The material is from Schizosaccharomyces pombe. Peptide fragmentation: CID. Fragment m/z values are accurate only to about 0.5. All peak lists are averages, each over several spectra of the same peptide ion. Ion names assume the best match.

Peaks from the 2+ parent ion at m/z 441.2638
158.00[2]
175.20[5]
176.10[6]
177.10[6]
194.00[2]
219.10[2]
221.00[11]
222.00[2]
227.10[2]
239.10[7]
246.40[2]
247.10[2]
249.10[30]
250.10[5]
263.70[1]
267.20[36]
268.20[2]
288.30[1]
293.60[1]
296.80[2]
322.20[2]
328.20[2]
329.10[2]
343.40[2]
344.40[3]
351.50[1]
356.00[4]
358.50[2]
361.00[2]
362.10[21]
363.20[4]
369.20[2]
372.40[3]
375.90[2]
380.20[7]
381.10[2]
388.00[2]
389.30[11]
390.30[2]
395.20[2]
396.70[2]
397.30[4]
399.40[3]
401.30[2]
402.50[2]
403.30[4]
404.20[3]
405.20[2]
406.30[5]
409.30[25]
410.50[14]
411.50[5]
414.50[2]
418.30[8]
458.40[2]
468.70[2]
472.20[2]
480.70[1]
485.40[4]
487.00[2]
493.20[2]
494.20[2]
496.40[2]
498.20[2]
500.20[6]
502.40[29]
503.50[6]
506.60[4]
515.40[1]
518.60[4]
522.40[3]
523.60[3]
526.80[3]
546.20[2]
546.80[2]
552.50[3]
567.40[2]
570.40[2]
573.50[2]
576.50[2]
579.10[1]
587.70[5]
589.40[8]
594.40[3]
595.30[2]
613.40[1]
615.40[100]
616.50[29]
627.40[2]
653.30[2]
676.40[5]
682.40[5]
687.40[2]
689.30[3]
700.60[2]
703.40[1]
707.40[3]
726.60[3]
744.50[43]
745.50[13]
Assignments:
m/z 175.20: y1
m/z 389.30: y3
m/z 502.40: y4
m/z 615.40: y5
m/z 744.50: y6
m/z 267.20: b2
m/z 380.20: b3
m/z 594.40: b5
m/z 707.40: b6
m/z 485.40: y4-NH3
m/z 249.10: b2-H2O
m/z 362.10: b3-H2O
m/z 239.10: a2
m/z 363.20: b3-H2O isotope
m/z 381.10: b3 isotope
m/z 390.30: y3 isotope
m/z 503.50: y4 isotope
m/z 616.50: y5 isotope
m/z 745.50: y6 isotope
Call: HEIITLR (prob. 99%)
Chemical formula: C39H68N12O11; Intensity explained: 58%; Protein's organism: Schizosaccharomyces pombe